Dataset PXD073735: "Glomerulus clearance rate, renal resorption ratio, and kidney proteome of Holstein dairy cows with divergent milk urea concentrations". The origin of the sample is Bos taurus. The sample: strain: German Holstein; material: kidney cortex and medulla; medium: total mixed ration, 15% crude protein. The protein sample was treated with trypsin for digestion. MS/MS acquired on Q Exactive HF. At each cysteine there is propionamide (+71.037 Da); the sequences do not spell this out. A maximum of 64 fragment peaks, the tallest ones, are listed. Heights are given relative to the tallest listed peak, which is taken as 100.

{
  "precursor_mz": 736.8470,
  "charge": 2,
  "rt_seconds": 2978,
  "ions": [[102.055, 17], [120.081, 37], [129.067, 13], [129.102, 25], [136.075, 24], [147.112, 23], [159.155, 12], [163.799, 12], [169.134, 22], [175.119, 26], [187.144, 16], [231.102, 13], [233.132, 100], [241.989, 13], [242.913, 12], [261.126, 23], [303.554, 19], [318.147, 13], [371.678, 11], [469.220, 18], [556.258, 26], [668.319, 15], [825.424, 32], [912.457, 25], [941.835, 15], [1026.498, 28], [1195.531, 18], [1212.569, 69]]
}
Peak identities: 102.055 imm. E | 136.075 imm. Y | 175.119 y1 | 233.132 a2 | 261.126 b2 | 318.147 b3 | 469.220 y3 | 556.258 y4 | 825.424 y7 | 912.457 y8 | 1026.498 y9 | 1195.531 y11-NH3 | 1212.569 y11
Match: M[Oxidation]IGENSGLVSYMR
Conf.: confident
Monoisotopic mass: 1471.6799 Da
Error: -0.3 ppm
Matched intensity: 62%
Bond coverage: 8 of 12
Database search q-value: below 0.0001
Protein: EPM2A interacting protein 1 (EPM2AIP1, A0AAA9T2N9)
Protein positions: 253-265